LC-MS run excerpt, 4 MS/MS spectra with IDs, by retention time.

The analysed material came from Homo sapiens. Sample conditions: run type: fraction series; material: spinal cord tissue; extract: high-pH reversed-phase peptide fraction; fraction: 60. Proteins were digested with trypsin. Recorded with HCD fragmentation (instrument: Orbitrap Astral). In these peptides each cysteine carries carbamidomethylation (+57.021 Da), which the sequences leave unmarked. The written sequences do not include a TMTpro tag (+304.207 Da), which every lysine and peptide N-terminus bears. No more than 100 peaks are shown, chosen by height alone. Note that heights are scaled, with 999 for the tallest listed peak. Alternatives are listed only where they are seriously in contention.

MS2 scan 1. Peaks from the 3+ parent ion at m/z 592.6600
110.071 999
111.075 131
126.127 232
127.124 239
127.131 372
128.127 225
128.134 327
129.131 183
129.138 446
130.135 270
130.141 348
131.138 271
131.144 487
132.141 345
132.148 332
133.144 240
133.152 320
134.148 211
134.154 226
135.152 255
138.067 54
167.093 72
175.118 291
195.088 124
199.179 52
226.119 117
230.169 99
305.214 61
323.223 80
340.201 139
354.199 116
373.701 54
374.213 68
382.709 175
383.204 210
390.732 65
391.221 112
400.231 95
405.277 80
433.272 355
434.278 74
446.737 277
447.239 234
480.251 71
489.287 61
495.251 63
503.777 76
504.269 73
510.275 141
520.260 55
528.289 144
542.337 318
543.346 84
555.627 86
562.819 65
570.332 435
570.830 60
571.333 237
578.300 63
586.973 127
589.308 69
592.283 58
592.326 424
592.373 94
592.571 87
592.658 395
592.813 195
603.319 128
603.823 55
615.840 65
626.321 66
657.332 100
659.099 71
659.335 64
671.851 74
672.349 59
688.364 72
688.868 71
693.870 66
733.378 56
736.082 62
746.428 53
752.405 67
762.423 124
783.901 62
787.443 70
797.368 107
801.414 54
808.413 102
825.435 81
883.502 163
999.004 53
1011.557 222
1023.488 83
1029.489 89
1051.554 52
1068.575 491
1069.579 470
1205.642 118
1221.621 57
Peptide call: QHHGQLLEQPQR with an M+1 precursor
ID confidence: almost certain
Close rivals: n/a
Modifications: only the fixed ones
Chemical formula: C70[13C]7H124N24[15N]2O22
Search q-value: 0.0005
Peak annotations: Imm-H 110.071, Imm-H isotope 111.075, reporter 126.127, reporter 127.124, reporter 127.131, reporter 128.127, reporter 128.134, reporter 129.131, reporter 129.138, reporter 130.135, reporter 130.141, reporter 131.138, reporter 131.144, reporter 132.141, reporter 132.148, reporter 133.144, reporter 133.152, reporter 134.148, reporter 134.154, reporter 135.152, int. HG-CO 167.093, y1 175.118, int. HG 195.088, int. QP 226.119, intact tag 305.214, b3 2+ 354.199, b4-H2O 2+ 373.701, b4 2+ 382.709, y3-NH3 383.204, y3 400.231, a1 405.277, b1 433.272, b1 isotope 434.278, b5 2+ 446.737, b5 2+ isotope 447.239, y4-H2O 510.275, y4 528.289, a2 542.337, b2 570.332, b2 isotope 571.333, precursor 3+ 592.326, precursor 3+ isotope 592.658, y10 2+ 603.319, y10 2+ isotope 603.823, y5 657.332, y11 2+ 671.851, y11 2+ isotope 672.349, b9 2+ 688.364, b9 2+ isotope 688.868, y6-H2O 752.405, y7 883.502, y8 1011.557, y9-NH3 1051.554, y9 1068.575, y9 isotope 1069.579, y10 1205.642

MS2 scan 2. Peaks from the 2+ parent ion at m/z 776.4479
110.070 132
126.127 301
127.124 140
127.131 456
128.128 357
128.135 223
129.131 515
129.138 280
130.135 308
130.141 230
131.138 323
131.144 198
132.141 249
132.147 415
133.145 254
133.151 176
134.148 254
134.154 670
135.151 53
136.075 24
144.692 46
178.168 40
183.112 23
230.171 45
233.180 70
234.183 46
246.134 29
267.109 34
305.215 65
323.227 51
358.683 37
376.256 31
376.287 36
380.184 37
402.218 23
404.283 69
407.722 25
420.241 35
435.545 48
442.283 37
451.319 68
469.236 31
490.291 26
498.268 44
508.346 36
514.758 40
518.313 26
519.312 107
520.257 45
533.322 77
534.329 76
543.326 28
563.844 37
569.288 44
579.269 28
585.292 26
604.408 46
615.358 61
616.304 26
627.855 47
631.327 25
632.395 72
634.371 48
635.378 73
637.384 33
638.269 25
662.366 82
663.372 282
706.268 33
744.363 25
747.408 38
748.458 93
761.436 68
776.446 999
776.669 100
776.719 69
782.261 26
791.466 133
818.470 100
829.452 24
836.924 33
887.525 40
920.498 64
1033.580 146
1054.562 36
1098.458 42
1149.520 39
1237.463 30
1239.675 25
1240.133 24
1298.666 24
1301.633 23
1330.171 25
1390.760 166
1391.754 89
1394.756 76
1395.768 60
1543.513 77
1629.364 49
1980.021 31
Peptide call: VDIEGPEGK
ID confidence: almost certain
Close rivals: n/a
Modifications: only the fixed ones
Chemical formula: C56[13C]14H116N12[15N]4O22
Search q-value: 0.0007
Peak annotations: reporter 126.127, reporter 127.124, reporter 127.131, reporter 128.128, reporter 128.135, reporter 129.131, reporter 129.138, reporter 130.135, reporter 130.141, reporter 131.138, reporter 131.144, reporter 132.141, reporter 132.147, reporter 133.145, reporter 133.151, reporter 134.148, reporter 134.154, reporter 135.151, intact tag 305.215, a1 376.287, b1 404.283, y1 451.319, y2 508.346, b2 519.312, a3 604.408, b3 632.395, y3 637.384, b4 761.436, precursor 2+ 776.446, y5 791.466, b5 818.470, y6 920.498, y7 1033.580

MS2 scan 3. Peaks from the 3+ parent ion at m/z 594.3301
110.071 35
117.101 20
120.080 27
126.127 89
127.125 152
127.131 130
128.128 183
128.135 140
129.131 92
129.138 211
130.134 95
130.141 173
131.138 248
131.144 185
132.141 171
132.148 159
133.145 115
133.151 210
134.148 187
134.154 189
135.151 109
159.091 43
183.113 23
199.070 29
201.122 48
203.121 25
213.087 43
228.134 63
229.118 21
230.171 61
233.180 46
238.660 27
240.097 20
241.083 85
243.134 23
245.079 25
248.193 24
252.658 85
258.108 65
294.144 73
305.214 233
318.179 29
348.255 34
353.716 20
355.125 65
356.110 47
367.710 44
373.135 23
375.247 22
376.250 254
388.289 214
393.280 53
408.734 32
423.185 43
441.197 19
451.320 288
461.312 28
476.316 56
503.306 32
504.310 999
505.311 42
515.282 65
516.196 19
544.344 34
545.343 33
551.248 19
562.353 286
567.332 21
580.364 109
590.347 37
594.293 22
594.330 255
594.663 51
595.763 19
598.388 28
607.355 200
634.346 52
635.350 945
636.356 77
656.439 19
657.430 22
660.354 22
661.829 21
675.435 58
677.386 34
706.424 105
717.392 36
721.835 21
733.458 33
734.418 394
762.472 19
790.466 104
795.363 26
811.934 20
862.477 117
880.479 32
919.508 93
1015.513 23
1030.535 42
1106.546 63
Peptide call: AQMVQEDLE(-h2o)K
ID confidence: highly likely
Close rivals: n/a
Modifications: dehydration on E9
Chemical formula: C65[13C]14H131N15[15N]4O24S
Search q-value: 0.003
Peak annotations: reporter 126.127, reporter 127.125, reporter 127.131, reporter 128.128, reporter 128.135, reporter 129.131, reporter 129.138, reporter 130.134, reporter 130.141, reporter 131.138, reporter 131.144, reporter 132.141, reporter 132.148, reporter 133.145, reporter 133.151, reporter 134.148, reporter 134.154, reporter 135.151, int. DL-CO 201.122, int. VQ 228.134, int. DL 229.118, int. QE-H2O 240.097, int. QE 258.108, intact tag 305.214, a1 348.255, int. QED-H2O 355.125, int. QED 373.135, b1 376.250, y1 451.320, a2 476.316, b2 504.310, b2 isotope 505.311, y6-H2O 2+ 515.282, y2-H2O 544.344, y2 562.353, precursor 3+ 594.330, precursor 3+ isotope 594.663, a3 607.355, b3 635.350, b3 isotope 636.356, y3-H2O 657.430, y3 675.435, a4 706.424, b4-NH3 717.392, b4 734.418, y4 790.466, b5 862.477, y5 919.508, y6-NH3 1030.535, b7 1106.546

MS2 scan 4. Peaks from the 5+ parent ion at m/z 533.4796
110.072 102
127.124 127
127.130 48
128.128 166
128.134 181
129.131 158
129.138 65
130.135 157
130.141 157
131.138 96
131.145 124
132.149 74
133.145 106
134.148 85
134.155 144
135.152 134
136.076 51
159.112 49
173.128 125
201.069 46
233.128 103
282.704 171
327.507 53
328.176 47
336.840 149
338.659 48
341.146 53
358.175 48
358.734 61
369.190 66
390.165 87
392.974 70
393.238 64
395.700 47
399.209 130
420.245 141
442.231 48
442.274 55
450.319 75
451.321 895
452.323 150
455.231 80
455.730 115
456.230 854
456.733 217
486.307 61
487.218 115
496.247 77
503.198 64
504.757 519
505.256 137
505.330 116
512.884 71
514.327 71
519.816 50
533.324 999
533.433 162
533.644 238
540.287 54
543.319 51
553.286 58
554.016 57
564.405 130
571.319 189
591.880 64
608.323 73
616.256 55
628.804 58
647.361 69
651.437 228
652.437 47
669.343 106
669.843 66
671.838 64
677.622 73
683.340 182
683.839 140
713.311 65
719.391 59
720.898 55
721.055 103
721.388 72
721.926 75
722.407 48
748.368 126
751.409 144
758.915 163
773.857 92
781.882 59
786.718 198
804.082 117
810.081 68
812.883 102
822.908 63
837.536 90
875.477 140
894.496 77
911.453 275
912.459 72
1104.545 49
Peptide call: HEPENPPPYEEAMSVSLK with an M+1 precursor
ID confidence: almost certain
Close rivals: n/a
Modifications: only the fixed ones
Chemical formula: C106[13C]14H186N24[15N]4O37S
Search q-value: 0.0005
Peak annotations: Imm-H 110.072, reporter 127.124, reporter 127.130, reporter 128.128, reporter 128.134, reporter 129.131, reporter 129.138, reporter 130.135, reporter 130.141, reporter 131.138, reporter 131.145, reporter 132.149, reporter 133.145, reporter 134.148, reporter 134.155, reporter 135.152, Imm-Y 136.076, y2 2+ 282.704, int. PEN 341.146, int. PPY 358.175, int. PYE 390.165, b4 2+ 399.209, b1 442.274, y1 451.321, y1 isotope 452.323, int. PPPY 455.231, b5 2+ 456.230, b5 2+ isotope 456.733, int. PPYE 487.218, b6-NH3 2+ 496.247, b6 2+ 504.757, b6 2+ isotope 505.256, a2 543.319, b7 2+ 553.286, y2 564.405, b2 571.319, y3 651.437, y3 isotope 652.437, b9 2+ 683.340, b9 2+ isotope 683.839, int. PPPYEE 713.311, y5 837.536, b5 911.453, b5 isotope 912.459